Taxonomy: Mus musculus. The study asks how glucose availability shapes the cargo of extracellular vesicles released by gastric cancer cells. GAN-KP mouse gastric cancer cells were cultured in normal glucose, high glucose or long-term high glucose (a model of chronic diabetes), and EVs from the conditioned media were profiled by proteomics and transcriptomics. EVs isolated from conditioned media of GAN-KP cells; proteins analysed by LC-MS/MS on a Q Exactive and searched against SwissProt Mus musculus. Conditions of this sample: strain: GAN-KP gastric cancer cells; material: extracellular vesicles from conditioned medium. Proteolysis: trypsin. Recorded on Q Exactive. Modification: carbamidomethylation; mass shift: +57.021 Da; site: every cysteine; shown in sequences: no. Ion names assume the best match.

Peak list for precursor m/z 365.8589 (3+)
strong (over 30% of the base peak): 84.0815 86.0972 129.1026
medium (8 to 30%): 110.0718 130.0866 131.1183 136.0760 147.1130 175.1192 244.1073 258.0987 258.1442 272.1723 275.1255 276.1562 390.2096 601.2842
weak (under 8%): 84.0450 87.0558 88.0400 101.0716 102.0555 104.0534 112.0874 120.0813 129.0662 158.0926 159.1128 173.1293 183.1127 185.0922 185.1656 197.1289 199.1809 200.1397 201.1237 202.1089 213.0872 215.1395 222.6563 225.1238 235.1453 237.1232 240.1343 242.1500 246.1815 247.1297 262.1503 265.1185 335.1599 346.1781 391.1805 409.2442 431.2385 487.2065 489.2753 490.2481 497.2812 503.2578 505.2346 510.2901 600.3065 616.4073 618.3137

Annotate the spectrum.
ion	m/z
y1 +K	147.1130
y2 +V	246.1815
y3 +Y	409.2442
y4 +T	510.2901
b2 +HH	275.1255
b4 +PD	487.2065
b4++	244.1073
y1-H2O	129.1026
y1-NH3	130.0866
b6-H2O++	335.1599
a2	247.1297
imm. K-NH3	84.0815
imm. D	88.0400
imm. H	110.0718
imm. Y	136.0760

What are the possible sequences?
HHPDVTYVK [near certain]